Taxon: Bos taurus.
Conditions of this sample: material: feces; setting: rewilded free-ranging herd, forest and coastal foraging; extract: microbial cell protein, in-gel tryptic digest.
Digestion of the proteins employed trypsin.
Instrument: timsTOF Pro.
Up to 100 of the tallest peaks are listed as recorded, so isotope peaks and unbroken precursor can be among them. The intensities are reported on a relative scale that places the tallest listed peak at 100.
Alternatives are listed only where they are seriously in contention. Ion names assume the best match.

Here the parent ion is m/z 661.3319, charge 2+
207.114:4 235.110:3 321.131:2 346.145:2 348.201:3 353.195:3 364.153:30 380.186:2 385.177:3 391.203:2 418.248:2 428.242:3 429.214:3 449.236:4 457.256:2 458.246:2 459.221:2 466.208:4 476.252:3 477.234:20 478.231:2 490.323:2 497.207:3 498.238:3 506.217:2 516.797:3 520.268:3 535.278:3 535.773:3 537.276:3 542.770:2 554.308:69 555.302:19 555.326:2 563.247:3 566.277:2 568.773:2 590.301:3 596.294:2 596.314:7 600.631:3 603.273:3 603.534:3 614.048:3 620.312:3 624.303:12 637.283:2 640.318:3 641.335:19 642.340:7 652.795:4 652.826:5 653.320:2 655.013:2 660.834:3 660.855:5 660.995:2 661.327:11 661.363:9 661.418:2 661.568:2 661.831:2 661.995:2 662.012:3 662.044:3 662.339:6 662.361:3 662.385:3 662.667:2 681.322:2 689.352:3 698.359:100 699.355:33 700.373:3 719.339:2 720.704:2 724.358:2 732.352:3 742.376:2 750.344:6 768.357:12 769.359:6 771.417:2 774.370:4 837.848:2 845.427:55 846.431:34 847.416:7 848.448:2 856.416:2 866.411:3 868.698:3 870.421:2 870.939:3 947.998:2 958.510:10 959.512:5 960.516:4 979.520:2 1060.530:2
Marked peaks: [(457.256, "y4"), (554.308, "y5"), (641.335, "y6"), (698.359, "y7"), (845.427, "y8"), (958.510, "y9"), (235.110, "b2"), (364.153, "b3"), (477.234, "b4"), (624.303, "b5"), (681.322, "b6"), (768.357, "b7"), (537.276, "y5-NH3"), (535.278, "y10-H2O²⁺"), (535.773, "y10-NH3²⁺"), (346.145, "b3-H2O"), (459.221, "b4-H2O"), (750.344, "b7-H2O"), (207.114, "a2"), (652.826, "p-NH3²⁺"), (661.327, "p²⁺"), (642.340, "y6 iso1"), (769.359, "b7 iso1"), (846.431, "y8 iso1"), (959.512, "y9 iso1"), (960.516, "y9 iso2")]
Top candidate: SFQ[+0.9840]LFGSPPGQR 98%
Modifications: deamidation on Q3 | Molecular formula: C60H88N16O18 | Calculated monoisotopic mass: 1320.6463 Da | Mass error: +2.3 ppm | Share of listed intensity explained: 62% | Bond coverage: 7 of 11 | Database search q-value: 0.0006 | Measured neutral mass: 1320.649 Da